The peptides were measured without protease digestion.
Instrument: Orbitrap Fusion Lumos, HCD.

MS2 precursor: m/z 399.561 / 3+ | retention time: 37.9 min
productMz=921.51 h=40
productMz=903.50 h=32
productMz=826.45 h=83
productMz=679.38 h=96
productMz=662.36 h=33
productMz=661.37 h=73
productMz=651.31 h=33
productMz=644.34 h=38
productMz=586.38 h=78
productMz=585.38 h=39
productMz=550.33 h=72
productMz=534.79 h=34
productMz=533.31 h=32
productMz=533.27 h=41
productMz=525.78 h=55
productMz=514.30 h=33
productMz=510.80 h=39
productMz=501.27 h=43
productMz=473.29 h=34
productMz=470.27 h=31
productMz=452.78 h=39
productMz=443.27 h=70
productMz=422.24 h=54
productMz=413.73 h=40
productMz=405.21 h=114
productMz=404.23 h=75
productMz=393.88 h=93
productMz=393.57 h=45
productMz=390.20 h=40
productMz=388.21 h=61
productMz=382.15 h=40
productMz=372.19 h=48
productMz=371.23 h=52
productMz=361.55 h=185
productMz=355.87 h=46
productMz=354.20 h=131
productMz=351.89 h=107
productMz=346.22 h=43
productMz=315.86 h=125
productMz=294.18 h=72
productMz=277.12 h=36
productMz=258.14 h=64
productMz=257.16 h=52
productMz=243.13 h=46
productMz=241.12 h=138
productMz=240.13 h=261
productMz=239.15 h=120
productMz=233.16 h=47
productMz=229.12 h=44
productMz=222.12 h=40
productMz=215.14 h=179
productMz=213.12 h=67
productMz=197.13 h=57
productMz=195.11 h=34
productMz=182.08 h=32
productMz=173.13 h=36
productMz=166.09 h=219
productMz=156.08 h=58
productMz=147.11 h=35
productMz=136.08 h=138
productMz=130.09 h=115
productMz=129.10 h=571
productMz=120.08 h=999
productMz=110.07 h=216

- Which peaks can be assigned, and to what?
  166.09 is y1+ +F; 294.18 is y2+ +K; 422.24 is y3+ +Q; 550.33 is y4+ +K; 679.38 is y5+ +E; 826.45 is y6+ +F; 413.73 is y6++; 470.27 is y7++ +L; 534.79 is y8++ +E; 258.14 is b2+ +KE; 371.23 is b3+ +L; 903.50 is b7+; 404.23 is y3-H2O+; 405.21 is y3-NH3+; 533.31 is y4-NH3+; 661.37 is y5-H2O+; 525.78 is y8-H2O++; 240.13 is b2-H2O+; 241.12 is b2-NH3+; 354.20 is b3-NH3+; 501.27 is b4-NH3+; 393.88 is prec-NH3+++; 215.14 is internal-EL-CO; 243.13 is internal-EL; 257.16 is internal-KQ; 277.12 is internal-FE; 372.19 is internal-ELF-H2O; 390.20 is internal-ELF; 533.27 is internal-FEKQ; 120.08 is immonium F

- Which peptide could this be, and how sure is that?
  KELFEKQKF, very high, 99%

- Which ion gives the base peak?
  m/z 120.08 is labelled immonium F, which refers to the immonium ion of phenylalanine.

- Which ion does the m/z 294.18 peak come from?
  At m/z 294.18: y2+, corresponding to the last 2 residues (KF), charge 1+.

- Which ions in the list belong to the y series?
  y1, y2, y3, y4, y5, y6, y7 and y8.

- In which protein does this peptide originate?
  Betaine--homocysteine S-methyltransferase 1 (BHMT, Q93088), residues 395 to 403.